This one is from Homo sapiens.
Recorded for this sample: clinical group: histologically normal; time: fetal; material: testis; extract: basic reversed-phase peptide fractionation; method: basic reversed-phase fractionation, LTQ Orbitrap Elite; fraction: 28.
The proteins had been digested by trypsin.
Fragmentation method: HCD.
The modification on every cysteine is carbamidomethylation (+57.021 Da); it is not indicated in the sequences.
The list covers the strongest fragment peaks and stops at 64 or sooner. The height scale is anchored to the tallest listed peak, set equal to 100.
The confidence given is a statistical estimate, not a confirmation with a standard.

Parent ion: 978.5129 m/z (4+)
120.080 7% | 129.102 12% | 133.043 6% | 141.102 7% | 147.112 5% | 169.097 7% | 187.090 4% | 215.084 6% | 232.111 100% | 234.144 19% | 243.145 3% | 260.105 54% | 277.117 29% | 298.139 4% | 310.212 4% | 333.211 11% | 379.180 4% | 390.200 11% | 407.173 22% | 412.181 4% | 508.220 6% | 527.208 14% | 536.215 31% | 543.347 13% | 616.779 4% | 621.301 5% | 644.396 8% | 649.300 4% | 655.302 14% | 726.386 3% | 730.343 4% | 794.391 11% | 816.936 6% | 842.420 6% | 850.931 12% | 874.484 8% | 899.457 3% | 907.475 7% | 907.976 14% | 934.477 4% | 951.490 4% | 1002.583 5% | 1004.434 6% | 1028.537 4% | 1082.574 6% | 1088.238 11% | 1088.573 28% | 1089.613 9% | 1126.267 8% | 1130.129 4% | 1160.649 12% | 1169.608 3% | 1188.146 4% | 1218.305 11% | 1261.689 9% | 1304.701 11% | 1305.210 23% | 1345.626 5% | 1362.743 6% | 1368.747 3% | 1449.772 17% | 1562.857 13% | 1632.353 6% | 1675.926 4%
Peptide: CVFELPAENDKPHDVEINKIISTTASKTETPIVSK 99%
Chemical formula: C171H280N44O58S | Theoretical neutral mass: 3910.0034 Da | Precursor error: +4.9 ppm | Intensity explained: 79% | Bond coverage: 19 of 34 | Species: Homo sapiens | Measured neutral mass: 3910.022 Da | Residues whose order the peaks leave open: C1-V2, P6-D10, P12-I20, T28-E29, P31-I32
Annotation: F immonium = 120.080, y1-H2O = 129.102, a1 = 133.043, int PA-CO = 141.102, y1 = 147.112, int PA = 169.097, a2 = 232.111, y2 = 234.144, int NK = 243.145, b2 = 260.105, int FE = 277.117, int PAE = 298.139, int PIV = 310.212, y3 = 333.211, a3 = 379.180, int FEL = 390.200, b3 = 407.173, int PAEN = 412.181, a4 = 508.220, int PAEND = 527.208, b4 = 536.215, y5 = 543.347, a5 = 621.301, y6 = 644.396, b5 = 649.300, int PAENDK = 655.302, y8 = 874.484, y9 = 1002.583, y30 3+ = 1088.238, y30 3+ iso1 = 1088.573, y10 = 1089.613, y11 = 1160.649, y12 = 1261.689, y24 2+ = 1304.701, y24 2+ iso1 = 1305.210, y13 = 1362.743, y25 2+ = 1368.747, y14 = 1449.772, y15 = 1562.857